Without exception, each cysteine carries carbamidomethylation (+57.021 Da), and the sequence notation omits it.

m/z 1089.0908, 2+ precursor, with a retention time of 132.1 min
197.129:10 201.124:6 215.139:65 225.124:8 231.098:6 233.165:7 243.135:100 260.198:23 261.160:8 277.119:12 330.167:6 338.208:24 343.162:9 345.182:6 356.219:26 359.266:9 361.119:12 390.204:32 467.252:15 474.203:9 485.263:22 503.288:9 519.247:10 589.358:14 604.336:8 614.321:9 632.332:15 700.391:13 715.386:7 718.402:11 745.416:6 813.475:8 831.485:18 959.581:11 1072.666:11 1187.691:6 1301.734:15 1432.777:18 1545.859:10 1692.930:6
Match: EILEFLMNDLKLETEVLK
Estimated probability: 0.99
PTMs: none
Chemical formula: C99H165N21O31S
Calculated monoisotopic mass: 2176.1701 Da
Precursor error: -1.4 ppm
Intensity explained: 94%
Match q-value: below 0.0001
Protein: Putative enoyl-[acyl-carrier-protein] reductase II (fabI, D5RC53)
Neutral mass: 2176.167 Da
Stretches of unproven order: E1-I2, T14-E15, L17-K18
Interpreted peaks:
197.129 10 n/a
201.124 6 n/a
215.139 65 a2
225.124 8 b2-H2O
231.098 6 int. ET
233.165 7 int. FL-CO
243.135 100 b2
260.198 23 y2
261.160 8 int. FL
277.119 12 int. EF
330.167 6 int. TEV
338.208 24 b3-H2O
343.162 9 int. NDL
345.182 6 n/a
356.219 26 b3
359.266 9 y3
361.119 12 int. MND
390.204 32 int. LEF
467.252 15 b4-H2O
474.203 9 int. LMND
485.263 22 b4
503.288 9 int. ILEF
519.247 10 n/a
589.358 14 y5
604.336 8 a5
614.321 9 b5-H2O
632.332 15 b5
700.391 13 y6-H2O
715.386 7 n/a
718.402 11 y6
745.416 6 b6
813.475 8 y7-H2O
831.485 18 y7
959.581 11 y8
1072.666 11 y9
1187.691 6 y10
1301.734 15 y11
1432.777 18 y12
1545.859 10 y13
1692.930 6 y14

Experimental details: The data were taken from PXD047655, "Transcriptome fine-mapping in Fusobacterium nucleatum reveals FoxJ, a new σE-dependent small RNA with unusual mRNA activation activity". The sample analysed here came from Fusobacterium nucleatum subsp. nucleatum ATCC 23726. Sample details: strain: ATCC 23726; material: cells; genome: NZ_CP028109.1. Digested with trypsin. For these measurements the instrument was Orbitrap Fusion and fragmentation was done by HCD.